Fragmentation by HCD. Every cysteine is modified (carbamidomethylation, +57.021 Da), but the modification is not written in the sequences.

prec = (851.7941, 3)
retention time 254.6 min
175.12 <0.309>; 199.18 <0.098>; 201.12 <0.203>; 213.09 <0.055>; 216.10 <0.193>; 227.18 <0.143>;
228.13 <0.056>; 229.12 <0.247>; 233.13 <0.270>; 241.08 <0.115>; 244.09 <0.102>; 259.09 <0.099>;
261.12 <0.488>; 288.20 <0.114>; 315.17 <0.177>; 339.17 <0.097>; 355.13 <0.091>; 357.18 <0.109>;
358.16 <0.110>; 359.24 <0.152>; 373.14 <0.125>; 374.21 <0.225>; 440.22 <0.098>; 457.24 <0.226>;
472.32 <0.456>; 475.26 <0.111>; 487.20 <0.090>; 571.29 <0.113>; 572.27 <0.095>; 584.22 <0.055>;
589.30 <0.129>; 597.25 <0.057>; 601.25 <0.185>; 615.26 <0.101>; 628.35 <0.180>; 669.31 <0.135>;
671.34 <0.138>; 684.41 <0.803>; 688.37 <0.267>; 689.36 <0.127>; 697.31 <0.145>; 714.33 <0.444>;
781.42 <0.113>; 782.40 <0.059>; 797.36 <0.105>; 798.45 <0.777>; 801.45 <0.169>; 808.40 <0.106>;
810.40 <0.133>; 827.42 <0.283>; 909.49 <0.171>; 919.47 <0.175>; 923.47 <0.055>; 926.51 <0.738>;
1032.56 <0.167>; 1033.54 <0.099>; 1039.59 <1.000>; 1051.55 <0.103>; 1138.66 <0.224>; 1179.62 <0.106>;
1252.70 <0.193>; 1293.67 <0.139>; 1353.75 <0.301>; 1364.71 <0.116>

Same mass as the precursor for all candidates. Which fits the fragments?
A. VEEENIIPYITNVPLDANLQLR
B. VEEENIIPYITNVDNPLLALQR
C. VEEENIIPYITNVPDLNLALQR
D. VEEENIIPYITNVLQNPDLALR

Option D. The b and y ion matches total 12 for A, 11 for B, 11 for C and 17 for D.

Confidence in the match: 99%
Marked peaks: 1039.59 is y9+ | 684.41 is y6+ | 798.45 is y7+ | 926.51 is y8+ | 261.12 is internal-PY | 472.32 is y4+ | 714.33 is b6+ | 175.12 is y1+ | 1353.75 is y12+ | 827.42 is b7+ | 233.13 is internal-PY-CO | 688.37 is internal-PYITNV | 229.12 is b2+ | 374.21 is internal-IPY | 1138.66 is y10+ | 201.12 is a2+ | 216.10 is internal-TN | 1252.70 is y11+ | 601.25 is b5+ | 315.17 is internal-TNV | 359.24 is y3+ | 697.31 is b6-NH3+ | 227.18 is internal-II | 810.40 is b7-NH3+ | 589.30 is internal-PYITN | 373.14 is internal-EEN | 241.08 is internal-EE-H2O | 288.20 is y2+ | 781.42 is y7-NH3+ | 475.26 is internal-PYIT | 358.16 is b3+ | 357.18 is internal-ENI | 244.09 is internal-EN | 259.09 is internal-EE | 440.22 is internal-NPDL | 199.18 is internal-II-CO | 339.17 is internal-ENI-H2O | 355.13 is internal-EEN-H2O | 487.20 is b4+ | 228.13 is internal-NI | 213.09 is internal-PD | 584.22 is b5-NH3+